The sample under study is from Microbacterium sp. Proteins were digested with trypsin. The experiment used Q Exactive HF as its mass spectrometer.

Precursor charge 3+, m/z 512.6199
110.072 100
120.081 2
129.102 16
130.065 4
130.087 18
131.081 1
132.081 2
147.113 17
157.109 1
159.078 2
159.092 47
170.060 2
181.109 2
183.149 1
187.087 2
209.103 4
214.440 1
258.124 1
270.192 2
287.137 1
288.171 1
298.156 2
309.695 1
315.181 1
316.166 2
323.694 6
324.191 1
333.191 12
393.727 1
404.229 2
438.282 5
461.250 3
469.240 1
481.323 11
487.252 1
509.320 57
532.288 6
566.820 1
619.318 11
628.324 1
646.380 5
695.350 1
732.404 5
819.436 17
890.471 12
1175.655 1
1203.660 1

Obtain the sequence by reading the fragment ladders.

The uncharged mass of the precursor at m/z 512.6199 (3+) is 1534.838 Da.

In the y series, reading runs from the C-terminus and begins at water plus a proton (19.018):
y1 147.113: +128.095 = K
y2 333.191: +186.078 = W
y3 404.229: +71.038 = A
y4 461.250: +57.021 = G
y5 532.288: +71.038 = A
y6 619.318: +87.030 = S
y7 732.404: +113.086 = L/I
y8 819.436: +87.032 = S
y9 890.471: +71.035 = A
Intact peptide (MH+) less the final y ion: 645.37 = a gap (residues unknown)

b series, N-terminal residue first, counted from a proton (1.007):
b2 270.192: +269.185 = tentatively L/I + R, order unknown
b4 438.282: +168.090 = tentatively A + P, order unknown
b5 509.320: +71.038 = A
b6 646.380: +137.060 = H
b ion 1203.660: +557.280 = a gap (residues unknown)
Gap from the last b ion to MH+ - H2O: 314.17 = tentatively K + W, order unknown

The steps fix <gap 269.185><gap 168.090>AHASLSAGAWK, where a mass stands for residues that they leave open. L is written for L/I.

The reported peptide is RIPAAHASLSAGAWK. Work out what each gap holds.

- RI: calculated 269.185, observed 269.185
- PA: calculated 168.090, observed 168.090
The peptide's calculated mass is 1534.837 Da.

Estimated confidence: 98%
Assigned peaks:
* 147.11 = y1
* 333.19 = y2
* 404.23 = y3
* 461.25 = y4
* 532.29 = y5
* 619.32 = y6
* 732.40 = y7
* 819.44 = y8
* 890.47 = y9
* 270.19 = b2
* 438.28 = b4
* 509.32 = b5
* 646.38 = b6
* 323.69 = b6++
* 566.82 = b12++
* 1203.66 = b13
* 129.10 = y1-H2O
* 130.09 = y1-NH3
* 316.17 = y2-NH3
* 315.18 = b6-NH3++
* 481.32 = a5
* 131.08 = internal-AS-CO
* 159.08 = internal-AS
* 181.11 = internal-AH-CO
* 209.10 = internal-AH
* 258.12 = internal-AW
* 287.14 = internal-SAGA
* 110.07 = imm. H
* 159.09 = imm. W